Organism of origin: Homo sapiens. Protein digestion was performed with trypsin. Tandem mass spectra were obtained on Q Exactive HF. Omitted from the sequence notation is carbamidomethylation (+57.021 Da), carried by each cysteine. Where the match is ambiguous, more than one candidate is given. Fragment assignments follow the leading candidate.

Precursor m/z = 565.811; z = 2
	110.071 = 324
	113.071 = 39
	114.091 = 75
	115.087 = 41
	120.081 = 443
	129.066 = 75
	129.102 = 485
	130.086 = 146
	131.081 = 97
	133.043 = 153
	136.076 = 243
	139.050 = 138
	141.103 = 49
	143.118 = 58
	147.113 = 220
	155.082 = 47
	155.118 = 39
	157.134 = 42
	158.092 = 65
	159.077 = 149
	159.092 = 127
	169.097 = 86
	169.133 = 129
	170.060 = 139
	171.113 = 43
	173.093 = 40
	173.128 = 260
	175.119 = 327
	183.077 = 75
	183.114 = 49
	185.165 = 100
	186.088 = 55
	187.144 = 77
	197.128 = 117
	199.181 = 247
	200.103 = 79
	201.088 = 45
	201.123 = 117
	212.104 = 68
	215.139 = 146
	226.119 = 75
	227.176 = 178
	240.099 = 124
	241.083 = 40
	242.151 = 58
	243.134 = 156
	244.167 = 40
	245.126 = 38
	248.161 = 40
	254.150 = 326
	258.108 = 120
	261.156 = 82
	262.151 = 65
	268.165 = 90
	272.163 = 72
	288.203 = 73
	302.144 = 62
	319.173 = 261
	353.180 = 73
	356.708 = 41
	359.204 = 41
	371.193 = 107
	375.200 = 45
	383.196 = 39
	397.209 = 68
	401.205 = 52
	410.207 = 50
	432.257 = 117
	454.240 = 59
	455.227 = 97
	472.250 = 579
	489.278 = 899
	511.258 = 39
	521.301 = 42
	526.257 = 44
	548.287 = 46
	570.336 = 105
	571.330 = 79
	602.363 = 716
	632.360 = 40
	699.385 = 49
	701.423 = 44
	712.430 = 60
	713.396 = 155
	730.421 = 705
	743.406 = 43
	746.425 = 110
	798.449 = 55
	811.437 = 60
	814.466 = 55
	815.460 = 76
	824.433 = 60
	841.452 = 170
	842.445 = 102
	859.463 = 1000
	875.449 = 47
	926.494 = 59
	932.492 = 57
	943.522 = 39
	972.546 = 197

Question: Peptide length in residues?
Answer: A total of 11 residues.

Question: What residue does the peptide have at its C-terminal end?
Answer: R = arginine.

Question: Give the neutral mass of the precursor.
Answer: In daltons, 1129.607, from (m/z − 1.00728) × 2.

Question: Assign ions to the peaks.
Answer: 175.12 [y1], 262.15 [y2], 319.17 [y3], 432.26 [y4], 489.28 [y5], 602.36 [y6], 730.42 [y7], 859.46 [y8], 972.55 [y9], 159.08 [b2], 272.16 [b3], 401.21 [b4], 158.09 [y1-NH3], 245.13 [y2-NH3], 302.14 [y3-NH3], 472.25 [y5-NH3], 713.40 [y7-NH3], 356.71 [y7-H2O 2+], 841.45 [y8-H2O], 842.45 [y8-NH3], 254.15 [b3-H2O], 383.20 [b4-H2O], 131.08 [a2], 244.17 [a3], 143.12 [LG-CO internal], 171.11 [LG internal], 173.13 [SI-CO internal], 183.11 [SI-H2O internal], 201.12 [SI internal], 215.14 [IE-CO internal], 240.10 [EQ-H2O internal], 242.15 [QL internal], 243.13 [IE internal], 258.11 [EQ internal], 353.18 [IEQ-H2O internal], 371.19 [IEQ internal]

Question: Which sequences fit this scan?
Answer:
#1 ASIEQLGLGSR 99%

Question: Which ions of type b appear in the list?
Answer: b2, b3 and b4.